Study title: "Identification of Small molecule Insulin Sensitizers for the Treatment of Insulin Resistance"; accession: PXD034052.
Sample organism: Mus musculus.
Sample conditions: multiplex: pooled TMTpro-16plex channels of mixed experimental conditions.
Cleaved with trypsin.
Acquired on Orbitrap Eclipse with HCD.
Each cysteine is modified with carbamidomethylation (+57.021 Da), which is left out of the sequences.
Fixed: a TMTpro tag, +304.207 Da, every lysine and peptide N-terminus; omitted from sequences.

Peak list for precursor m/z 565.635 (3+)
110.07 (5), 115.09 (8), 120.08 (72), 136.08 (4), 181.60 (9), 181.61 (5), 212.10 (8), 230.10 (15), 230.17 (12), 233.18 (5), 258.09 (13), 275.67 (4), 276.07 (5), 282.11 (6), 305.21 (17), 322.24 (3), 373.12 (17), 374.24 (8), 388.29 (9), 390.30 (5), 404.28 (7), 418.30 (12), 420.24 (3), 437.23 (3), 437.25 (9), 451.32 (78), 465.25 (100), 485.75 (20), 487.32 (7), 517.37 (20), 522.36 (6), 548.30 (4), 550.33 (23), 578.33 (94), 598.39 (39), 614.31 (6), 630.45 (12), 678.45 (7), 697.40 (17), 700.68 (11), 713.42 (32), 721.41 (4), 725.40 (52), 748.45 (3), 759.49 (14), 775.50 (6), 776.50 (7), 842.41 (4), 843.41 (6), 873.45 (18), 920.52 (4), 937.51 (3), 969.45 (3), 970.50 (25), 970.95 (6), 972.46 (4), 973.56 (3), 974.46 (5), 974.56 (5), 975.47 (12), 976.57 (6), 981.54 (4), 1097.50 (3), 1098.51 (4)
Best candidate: CIFPCDFK
Match confidence: 99%
Theoretical neutral mass: 1693.8817 Da | Intensity explained: 70% | Cleavages seen: 7 of 7 | Source protein: DNA polymerase alpha catalytic subunit (Pola1, P33609) | Precursor neutral mass: 1693.883 Da
Ions assigned: [(120.08, "F immonium"), (230.10, "int. PC-CO"), (258.09, "int. PC"), (276.07, "int. CD"), (305.21, "intact tag"), (373.12, "int. PCD"), (437.23, "y4^2"), (437.25, "a1"), (451.32, "y1"), (465.25, "b1"), (485.75, "y5^2"), (550.33, "a2"), (578.33, "b2"), (598.39, "y2"), (697.40, "a3"), (713.42, "y3"), (725.40, "b3"), (873.45, "y4"), (970.50, "y5"), (1097.50, "b6"), (1098.51, "b6 isotope")]